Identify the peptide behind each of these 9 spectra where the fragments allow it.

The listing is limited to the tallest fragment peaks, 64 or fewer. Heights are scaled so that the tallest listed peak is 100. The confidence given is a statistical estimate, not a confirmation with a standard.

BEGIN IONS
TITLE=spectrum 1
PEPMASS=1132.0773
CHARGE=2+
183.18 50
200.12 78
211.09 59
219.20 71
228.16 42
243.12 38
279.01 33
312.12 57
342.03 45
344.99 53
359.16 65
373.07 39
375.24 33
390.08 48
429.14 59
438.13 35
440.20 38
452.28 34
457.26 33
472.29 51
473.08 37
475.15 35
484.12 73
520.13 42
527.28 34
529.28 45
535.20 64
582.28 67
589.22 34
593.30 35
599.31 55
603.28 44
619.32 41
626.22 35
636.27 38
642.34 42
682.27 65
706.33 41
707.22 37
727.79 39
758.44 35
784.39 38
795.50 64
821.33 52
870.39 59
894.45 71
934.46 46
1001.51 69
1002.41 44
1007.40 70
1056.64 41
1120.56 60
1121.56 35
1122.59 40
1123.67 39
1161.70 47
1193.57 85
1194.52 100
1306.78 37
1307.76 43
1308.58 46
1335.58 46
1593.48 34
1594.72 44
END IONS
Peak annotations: 375.24 is y3 +VTR, 535.20 is y4 +C[Carbamidomethyl], 682.27 is y5 +F, 795.50 is y6 +L, 894.45 is y7 +V, 1007.40 is y8 +L, 1122.59 is y9 +D, 1193.57 is y10 +A, 1306.78 is y11 +I, 228.16 is b2 +NL, 359.16 is b3 +M, 211.09 is b2-NH3, 438.13 is b4-H2O, 200.12 is a2
Peptide matches:
1) NLMPLTGDDIADLVLFC[Carbamidomethyl]VTR (confidence 0.99)

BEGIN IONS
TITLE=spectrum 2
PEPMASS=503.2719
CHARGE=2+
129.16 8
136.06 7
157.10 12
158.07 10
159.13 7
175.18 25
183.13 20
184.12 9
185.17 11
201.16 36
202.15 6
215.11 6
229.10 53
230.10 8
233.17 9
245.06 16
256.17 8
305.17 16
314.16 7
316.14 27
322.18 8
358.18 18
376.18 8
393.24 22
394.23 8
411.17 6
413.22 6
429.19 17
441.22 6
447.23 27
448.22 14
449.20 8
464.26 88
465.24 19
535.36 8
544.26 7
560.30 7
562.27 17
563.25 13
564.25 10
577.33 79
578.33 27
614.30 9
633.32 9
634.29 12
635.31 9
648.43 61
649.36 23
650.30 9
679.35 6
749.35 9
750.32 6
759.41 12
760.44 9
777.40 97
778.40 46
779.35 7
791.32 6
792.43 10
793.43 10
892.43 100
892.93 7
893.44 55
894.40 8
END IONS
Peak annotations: 175.18 is y1 +R, 322.18 is y2 +F, 393.24 is y3 +A, 464.26 is y4 +A, 577.33 is y5 +I, 648.43 is y6 +A, 777.40 is y7 +E, 892.43 is y8 +D, 229.10 is b2 +ID, 358.18 is b3 +E, 429.19 is b4 +A, 157.10 is y1-H2O, 305.17 is y2-NH3, 376.18 is y3-NH3, 560.30 is y5-NH3, 759.41 is y7-H2O, 411.17 is b4-H2O, 201.16 is a2, 465.24 is y4 isotope, 578.33 is y5 isotope, 649.36 is y6 isotope, 778.40 is y7 isotope
Peptide matches:
1) IDEAIAAFR (confidence 0.99)

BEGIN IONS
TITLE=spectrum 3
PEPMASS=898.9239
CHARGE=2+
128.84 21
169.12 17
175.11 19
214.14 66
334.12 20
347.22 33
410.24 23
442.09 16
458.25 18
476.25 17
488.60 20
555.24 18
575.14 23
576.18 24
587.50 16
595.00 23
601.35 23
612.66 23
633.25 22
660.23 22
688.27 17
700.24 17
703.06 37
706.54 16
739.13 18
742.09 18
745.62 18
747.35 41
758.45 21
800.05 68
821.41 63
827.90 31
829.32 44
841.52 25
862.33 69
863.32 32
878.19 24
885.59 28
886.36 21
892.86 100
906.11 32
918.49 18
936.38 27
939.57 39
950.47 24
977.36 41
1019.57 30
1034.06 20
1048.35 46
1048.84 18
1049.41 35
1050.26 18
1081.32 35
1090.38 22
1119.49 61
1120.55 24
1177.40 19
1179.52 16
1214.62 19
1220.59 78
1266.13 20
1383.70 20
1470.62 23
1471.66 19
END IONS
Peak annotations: 175.11 is y1 +R, 576.18 is y5, 633.25 is y6 +G, 747.35 is y7 +N, 862.33 is y8 +D, 977.36 is y9 +D, 1048.35 is y10 +A, 1119.49 is y11 +A, 1220.59 is y12 +T, 1383.70 is y13 +Y, 1470.62 is y14 +S, 214.14 is b2 +VN, 660.23 is b6-H2O, 863.32 is y8 isotope, 1120.55 is y11 isotope, 1471.66 is y14 isotope
Peptide matches:
1) VNISYTAADDNGSISNR (confidence 0.99)

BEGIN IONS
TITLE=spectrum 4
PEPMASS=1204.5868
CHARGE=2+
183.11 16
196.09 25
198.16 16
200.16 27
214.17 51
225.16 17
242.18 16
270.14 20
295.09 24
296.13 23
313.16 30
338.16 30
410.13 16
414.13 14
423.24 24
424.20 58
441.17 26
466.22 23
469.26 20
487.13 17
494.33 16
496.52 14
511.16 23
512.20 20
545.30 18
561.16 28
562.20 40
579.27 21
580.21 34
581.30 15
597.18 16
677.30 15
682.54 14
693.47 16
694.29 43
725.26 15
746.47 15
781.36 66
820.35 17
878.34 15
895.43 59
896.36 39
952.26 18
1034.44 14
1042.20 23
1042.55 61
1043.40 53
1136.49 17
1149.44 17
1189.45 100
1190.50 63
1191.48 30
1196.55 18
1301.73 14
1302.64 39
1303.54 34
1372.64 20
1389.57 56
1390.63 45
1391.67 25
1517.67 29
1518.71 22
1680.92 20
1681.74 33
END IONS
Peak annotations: 338.16 is y2 +YR, 466.22 is y3 +Q, 580.21 is y4 +N, 694.29 is y5 +N, 781.36 is y6 +S, 895.43 is y7 +N, 1042.55 is y8 +F, 1189.45 is y9 +F, 1302.64 is y10 +L, 1389.57 is y11 +S, 1517.67 is y12 +Q, 242.18 is b2 +QI, 313.16 is b3 +A, 441.17 is b4 +Q, 562.20 is y4-H2O, 677.30 is y5-NH3, 878.34 is y7-NH3, 1372.64 is y11-NH3, 225.16 is b2-NH3, 295.09 is b3-H2O, 423.24 is b4-H2O, 424.20 is b4-NH3, 511.16 is b5-NH3, 597.18 is b6-H2O, 214.17 is a2, 581.30 is y4 isotope, 896.36 is y7 isotope, 1190.50 is y9 isotope, 1303.54 is y10 isotope, 1390.63 is y11 isotope, 1518.71 is y12 isotope
Peptide matches:
1) QIAQSSLYQSLFFNSNNQYR (confidence 0.99)

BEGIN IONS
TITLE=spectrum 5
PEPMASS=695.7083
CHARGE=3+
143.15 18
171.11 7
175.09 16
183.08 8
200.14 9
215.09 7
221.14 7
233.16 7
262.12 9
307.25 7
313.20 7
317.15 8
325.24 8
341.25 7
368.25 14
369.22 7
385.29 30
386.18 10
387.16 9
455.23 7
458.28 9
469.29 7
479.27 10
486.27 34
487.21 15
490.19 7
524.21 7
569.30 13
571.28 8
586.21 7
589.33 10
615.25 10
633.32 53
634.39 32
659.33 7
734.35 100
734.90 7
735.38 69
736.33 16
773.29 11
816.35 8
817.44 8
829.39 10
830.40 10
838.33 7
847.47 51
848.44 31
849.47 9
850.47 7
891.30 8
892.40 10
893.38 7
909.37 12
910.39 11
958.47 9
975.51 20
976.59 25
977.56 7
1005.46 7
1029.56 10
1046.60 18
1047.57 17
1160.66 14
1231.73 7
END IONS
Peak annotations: 385.29 is y6++, 215.09 is b2 +TI, 458.28 is b5 +ATA, 976.59 is b10, 524.21 is b11++ +A, 958.47 is b10-H2O, 1029.56 is b11-H2O, 977.56 is b10 isotope
Peptide matches:
1) TIATASSDKTARLHWTTPK (confidence 0.50)
2) something else (confidence 0.50)

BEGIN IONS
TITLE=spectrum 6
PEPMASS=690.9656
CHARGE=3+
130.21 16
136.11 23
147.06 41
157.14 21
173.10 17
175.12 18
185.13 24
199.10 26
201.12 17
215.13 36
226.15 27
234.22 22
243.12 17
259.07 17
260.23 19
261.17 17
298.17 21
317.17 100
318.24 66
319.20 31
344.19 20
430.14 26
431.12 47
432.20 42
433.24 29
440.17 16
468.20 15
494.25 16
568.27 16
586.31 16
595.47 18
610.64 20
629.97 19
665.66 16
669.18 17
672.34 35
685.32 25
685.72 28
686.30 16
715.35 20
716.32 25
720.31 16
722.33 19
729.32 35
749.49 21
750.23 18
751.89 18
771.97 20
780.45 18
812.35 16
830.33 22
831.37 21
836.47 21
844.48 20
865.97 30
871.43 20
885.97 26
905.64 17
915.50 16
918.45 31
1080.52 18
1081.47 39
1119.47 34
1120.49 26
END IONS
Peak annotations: 147.06 is y1 +K, 234.22 is y2 +S, 468.20 is y4 +FS, 729.32 is y6 +TC[Carbamidomethyl], 1119.47 is y9 +NFE, 749.49 is y13++, 722.33 is b13++, 226.15 is b2-H2O, 1120.49 is y9 isotope
Peptide matches:
1) ENNSEAGHLNFETC[Carbamidomethyl]FSSK (confidence 0.99)

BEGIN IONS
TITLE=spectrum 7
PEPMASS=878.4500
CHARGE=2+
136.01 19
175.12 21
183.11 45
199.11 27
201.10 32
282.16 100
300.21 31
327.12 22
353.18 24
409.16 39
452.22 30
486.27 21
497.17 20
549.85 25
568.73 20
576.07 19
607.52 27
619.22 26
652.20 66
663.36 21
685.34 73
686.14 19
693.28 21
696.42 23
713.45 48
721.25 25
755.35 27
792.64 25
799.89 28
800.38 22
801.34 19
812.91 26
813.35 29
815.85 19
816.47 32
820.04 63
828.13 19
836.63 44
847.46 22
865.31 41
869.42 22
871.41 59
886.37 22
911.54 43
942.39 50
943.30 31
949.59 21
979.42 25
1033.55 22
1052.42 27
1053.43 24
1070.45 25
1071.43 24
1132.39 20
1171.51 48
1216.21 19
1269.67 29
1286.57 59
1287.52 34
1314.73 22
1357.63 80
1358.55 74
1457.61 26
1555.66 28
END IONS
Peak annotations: 175.12 is y1 +R, 409.16 is y3 +FS, 685.34 is y5 +YI, 800.38 is y6 +D, 871.41 is y7 +A, 942.39 is y8 +A, 1070.45 is y9 +Q, 1171.51 is y10 +T, 1286.57 is y11 +D, 1357.63 is y12 +A, 1555.66 is y14 +VV, 201.10 is b2 +VT, 300.21 is b3 +V, 1052.42 is y9-H2O, 183.11 is b2-H2O, 282.16 is b3-H2O, 452.22 is b5-H2O, 869.42 is prec-H2O++, 136.01 is imm. Y, 943.30 is y8 isotope, 1287.52 is y11 isotope, 1358.55 is y12 isotope
Peptide matches:
1) VTVVADTQAADYIFSR (confidence 0.99)

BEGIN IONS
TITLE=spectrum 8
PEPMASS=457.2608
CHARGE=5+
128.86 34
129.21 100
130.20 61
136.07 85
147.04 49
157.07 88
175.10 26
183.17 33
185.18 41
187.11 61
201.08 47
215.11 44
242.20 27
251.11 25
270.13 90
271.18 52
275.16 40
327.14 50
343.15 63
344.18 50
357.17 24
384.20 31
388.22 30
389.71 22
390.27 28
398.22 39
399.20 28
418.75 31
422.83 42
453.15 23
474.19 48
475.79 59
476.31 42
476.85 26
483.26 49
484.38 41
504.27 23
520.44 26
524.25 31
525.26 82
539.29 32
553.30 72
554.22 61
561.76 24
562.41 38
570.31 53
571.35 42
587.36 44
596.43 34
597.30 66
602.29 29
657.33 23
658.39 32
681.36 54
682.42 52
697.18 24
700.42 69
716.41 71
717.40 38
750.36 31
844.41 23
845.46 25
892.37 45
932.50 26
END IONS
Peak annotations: 147.04 is y1 +K, 716.41 is y6, 844.41 is y7 +K, 504.27 is y8++ +Y, 561.76 is y9++ +D, 343.15 is b3 +RVS, 553.30 is b5 +PI, 681.36 is b6 +K, 389.71 is b7++ +P, 475.79 is b9++ +GD, 524.25 is b10++ +P, 242.20 is y2-H2O, 932.50 is b9-H2O, 136.07 is imm. Y, 717.40 is y6 isotope
Peptide matches:
1) RVSPIKPGDPIDYKDVELLK (confidence 0.99)

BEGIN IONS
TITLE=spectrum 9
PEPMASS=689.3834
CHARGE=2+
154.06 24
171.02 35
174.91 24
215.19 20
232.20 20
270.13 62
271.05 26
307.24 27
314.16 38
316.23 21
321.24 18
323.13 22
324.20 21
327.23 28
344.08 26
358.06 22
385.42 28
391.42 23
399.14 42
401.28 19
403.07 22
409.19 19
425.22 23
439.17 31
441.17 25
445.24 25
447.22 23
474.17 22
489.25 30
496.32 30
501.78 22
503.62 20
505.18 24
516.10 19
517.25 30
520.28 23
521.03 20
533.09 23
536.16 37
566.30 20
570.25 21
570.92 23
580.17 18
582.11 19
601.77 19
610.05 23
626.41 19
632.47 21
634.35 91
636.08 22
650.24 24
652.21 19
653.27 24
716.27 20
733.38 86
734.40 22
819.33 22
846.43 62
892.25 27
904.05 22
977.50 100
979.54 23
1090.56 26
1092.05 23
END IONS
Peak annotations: 232.20 is y2 +GR, 634.35 is y6, 733.38 is y7 +V, 846.43 is y8 +L, 977.50 is y9 +M, 489.25 is y9++, 1090.56 is y10 +L, 401.28 is b4, 327.23 is y3-H2O, 270.13 is b3-H2O, 174.91 is b2 or y1, 734.40 is y7 isotope
Peptide matches:
1) SSLLMLVSAMIGR (confidence 0.99)

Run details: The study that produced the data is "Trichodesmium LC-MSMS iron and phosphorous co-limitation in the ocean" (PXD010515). The sample was sourced from Trichodesmium erythraeum IMS101. Conditions of this sample: strain: IMS101. Enzyme: trypsin. Spectra from Orbitrap Fusion. Expect fragment mass errors of up to 0.5 m/z.